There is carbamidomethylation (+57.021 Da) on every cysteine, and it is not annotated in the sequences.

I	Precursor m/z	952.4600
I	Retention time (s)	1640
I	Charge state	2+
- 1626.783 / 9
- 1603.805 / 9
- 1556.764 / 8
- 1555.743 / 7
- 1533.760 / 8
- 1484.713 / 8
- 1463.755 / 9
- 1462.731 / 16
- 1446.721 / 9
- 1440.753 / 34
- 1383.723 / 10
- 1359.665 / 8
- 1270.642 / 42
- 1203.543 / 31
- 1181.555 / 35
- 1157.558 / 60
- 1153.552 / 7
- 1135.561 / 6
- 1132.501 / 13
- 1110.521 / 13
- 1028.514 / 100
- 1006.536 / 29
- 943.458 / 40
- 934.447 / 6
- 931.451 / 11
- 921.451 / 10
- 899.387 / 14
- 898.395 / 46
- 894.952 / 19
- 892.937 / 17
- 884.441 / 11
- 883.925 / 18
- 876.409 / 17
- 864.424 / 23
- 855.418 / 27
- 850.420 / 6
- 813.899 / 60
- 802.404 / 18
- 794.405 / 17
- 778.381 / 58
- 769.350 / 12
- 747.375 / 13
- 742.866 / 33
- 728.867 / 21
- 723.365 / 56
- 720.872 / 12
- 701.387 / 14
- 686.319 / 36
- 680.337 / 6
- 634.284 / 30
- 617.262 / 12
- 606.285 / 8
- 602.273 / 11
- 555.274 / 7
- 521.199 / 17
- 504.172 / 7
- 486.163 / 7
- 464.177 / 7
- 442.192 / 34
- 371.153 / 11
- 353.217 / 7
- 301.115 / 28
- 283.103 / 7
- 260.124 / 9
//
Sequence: unknown
Observed mass: 1902.905 Da

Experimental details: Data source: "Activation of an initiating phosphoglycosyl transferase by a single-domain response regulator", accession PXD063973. Taxon: Myxococcus xanthus DK 1622. The sample: strain: DK1622 background; material: cells. Protease: trypsin. Measured on Orbitrap Exploris 480 (HCD).